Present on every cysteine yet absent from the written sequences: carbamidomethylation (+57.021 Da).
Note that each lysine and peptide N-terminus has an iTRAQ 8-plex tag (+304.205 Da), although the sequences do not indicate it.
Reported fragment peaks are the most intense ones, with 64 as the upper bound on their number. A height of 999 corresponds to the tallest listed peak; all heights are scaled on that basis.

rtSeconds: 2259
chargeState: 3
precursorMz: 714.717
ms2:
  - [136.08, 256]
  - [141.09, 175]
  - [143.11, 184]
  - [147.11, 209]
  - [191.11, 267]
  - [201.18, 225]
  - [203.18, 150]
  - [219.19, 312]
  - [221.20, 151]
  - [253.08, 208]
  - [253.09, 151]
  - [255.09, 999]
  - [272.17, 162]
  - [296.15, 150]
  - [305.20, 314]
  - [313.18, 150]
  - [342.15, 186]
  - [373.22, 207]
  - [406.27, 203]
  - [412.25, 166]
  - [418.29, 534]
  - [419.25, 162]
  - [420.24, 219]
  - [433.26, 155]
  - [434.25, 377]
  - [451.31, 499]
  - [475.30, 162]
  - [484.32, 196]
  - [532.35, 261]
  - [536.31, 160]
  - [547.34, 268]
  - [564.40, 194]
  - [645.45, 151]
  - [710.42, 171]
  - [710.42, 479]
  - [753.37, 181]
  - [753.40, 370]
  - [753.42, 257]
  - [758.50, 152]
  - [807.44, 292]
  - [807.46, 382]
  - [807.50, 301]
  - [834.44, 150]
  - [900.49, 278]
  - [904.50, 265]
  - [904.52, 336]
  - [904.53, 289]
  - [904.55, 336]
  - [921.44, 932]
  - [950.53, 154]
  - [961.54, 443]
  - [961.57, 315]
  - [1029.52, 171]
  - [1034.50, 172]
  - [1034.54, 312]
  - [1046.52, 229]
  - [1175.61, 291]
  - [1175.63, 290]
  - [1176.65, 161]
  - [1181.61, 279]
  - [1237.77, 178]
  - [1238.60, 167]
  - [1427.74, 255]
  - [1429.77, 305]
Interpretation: ELSGN(deam)DIFGPPPEIVPR, 95%
PTMs: deamidation on N5; Formula: C90[13C]7H152N23[15N]O30; Calculated monoisotopic mass: 2141.1311 Da; Matched intensity: 25%; Bond coverage: 10 of 16; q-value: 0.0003; Residues whose order the peaks leave open: S3-D6, P12-E13, I14-V15, P16-R17
Labelled peaks:
272.17,y2
434.25,b1
484.32,y4
547.34,b2
710.42,y6
807.46,y7
904.52,y8
921.44,b6
961.54,y9
1034.54,b7
1181.61,b8
1238.60,b9

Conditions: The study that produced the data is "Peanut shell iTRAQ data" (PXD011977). Organism of origin: Arachis hypogaea. Conditions of this sample: run type: fraction series; material: shell; extract: high-pH reversed-phase peptide fraction; itraq channels: mixed treatment conditions. Protease for the digest: trypsin. Instrument = TripleTOF 5600.